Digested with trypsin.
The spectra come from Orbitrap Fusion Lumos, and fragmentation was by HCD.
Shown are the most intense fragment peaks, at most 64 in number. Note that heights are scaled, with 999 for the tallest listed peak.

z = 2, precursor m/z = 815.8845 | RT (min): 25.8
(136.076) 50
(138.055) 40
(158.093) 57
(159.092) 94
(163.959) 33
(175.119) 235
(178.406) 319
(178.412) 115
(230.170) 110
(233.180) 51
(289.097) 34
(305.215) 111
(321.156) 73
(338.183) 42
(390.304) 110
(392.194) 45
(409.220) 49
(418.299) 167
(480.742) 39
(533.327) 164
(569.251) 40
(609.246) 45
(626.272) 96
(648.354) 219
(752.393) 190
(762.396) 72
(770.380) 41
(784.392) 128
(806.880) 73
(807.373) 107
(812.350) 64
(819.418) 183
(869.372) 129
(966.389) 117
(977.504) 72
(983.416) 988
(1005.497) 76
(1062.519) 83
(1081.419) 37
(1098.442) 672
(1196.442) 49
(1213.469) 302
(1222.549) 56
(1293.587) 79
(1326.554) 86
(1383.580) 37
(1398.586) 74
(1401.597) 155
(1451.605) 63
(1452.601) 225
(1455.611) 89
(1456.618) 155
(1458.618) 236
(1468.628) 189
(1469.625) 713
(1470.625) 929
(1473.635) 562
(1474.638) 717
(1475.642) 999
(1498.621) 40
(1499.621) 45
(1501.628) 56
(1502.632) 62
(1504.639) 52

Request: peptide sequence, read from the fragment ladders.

A precursor at m/z 815.8845 with charge 2+ means a neutral mass of 1629.754 Da.

y series from the C-terminal end, starting value H2O + H+ (19.018):
y1 175.119: +156.101 = R
y2 338.183: +163.064 = Y
y3 409.220: +71.037 = A
y4 569.251: +160.031 = C(+57.02)
y5 626.272: +57.021 = G
y6 812.350: +186.078 = W
y7 869.372: +57.022 = G
y8 983.416: +114.044 = N
y9 1098.442: +115.026 = D
y10 1213.469: +115.027 = D
Difference between MH+ and the last y ion: 417.29 = L/I with the terminal +304.21

b ladder as read from the N-terminus, with a proton (1.007) as the base:
b1 418.299: +417.292 = L/I with the terminal +304.21
b2 533.327: +115.028 = D
b3 648.354: +115.027 = D
b4 762.396: +114.042 = N
b5 819.418: +57.022 = G
b6 1005.497: +186.079 = W
b7 1062.519: +57.022 = G
b8 1222.549: +160.030 = C(+57.02)
b9 1293.587: +71.038 = A
Beyond the last b ion, up to the whole peptide (MH+, less water): 319.16 = a gap that could be R + Y

Sequence matched: [+304.2071]-IDDNGWGC[+57.0215]AYR (theoretical mass 1629.753 Da). Telling L from I takes more than these masses.

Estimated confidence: 0.99
Peak identities:
| m/z | ion |
|---|---|
| 136.076 | Imm-Y |
| 158.093 | y1-NH3 |
| 159.092 | Imm-W |
| 175.119 | y1 |
| 289.097 | internal GC[+57.0215]A |
| 305.215 | cleaved tag |
| 321.156 | y2-NH3 |
| 338.183 | y2 |
| 390.304 | a1 |
| 392.194 | y3-NH3 |
| 409.220 | y3 |
| 418.299 | b1 |
| 533.327 | b2 |
| 569.251 | y4 |
| 609.246 | y5-NH3 |
| 626.272 | y5 |
| 648.354 | b3 |
| 762.396 | b4 |
| 806.880 | parent-H2O++ |
| 807.373 | parent-NH3++ |
| 812.350 | y6 |
| 819.418 | b5 |
| 869.372 | y7 |
| 966.389 | y8-NH3 |
| 977.504 | a6 |
| 983.416 | y8 |
| 1005.497 | b6 |
| 1062.519 | b7 |
| 1081.419 | y9-NH3 |
| 1098.442 | y9 |
| 1196.442 | y10-NH3 |
| 1213.469 | y10 |
| 1222.549 | b8 |
| 1293.587 | b9 |